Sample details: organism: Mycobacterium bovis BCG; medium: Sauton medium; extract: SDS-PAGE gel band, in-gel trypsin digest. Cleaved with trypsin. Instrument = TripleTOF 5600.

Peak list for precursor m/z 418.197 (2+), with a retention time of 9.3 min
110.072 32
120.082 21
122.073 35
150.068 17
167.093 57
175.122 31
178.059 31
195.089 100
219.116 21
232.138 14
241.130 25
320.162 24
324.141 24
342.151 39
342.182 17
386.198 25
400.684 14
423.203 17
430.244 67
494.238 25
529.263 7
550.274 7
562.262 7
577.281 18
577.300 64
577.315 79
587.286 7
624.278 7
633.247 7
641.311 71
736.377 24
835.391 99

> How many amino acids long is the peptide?
Residue count: 7.

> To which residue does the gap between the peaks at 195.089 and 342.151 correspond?
The gap is 147.062, which matches phenylalanine (F), residue mass 147.068.

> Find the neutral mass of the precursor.
By the relation M = (m/z − 1.00728) × 2, M is 834.379 Da.

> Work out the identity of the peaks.
175.12 = y1+ | 423.20 = y3+ | 494.24 = y4+ | 641.31 = y5+ | 195.09 = b2+ | 342.15 = b3+ | 430.24 = y4-CH4SO+ | 577.32 = y5-CH4SO+ | 624.28 = y5-NH3+ | 324.14 = b3-H2O+ | 167.09 = a2+ | 386.20 = p-CH4SO++ | 835.39 = p+ | 219.12 = int. FA | 320.16 = int. FAT | 110.07 = H immonium | 120.08 = F immonium

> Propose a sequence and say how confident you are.
GHFATM(ox)R [0.99]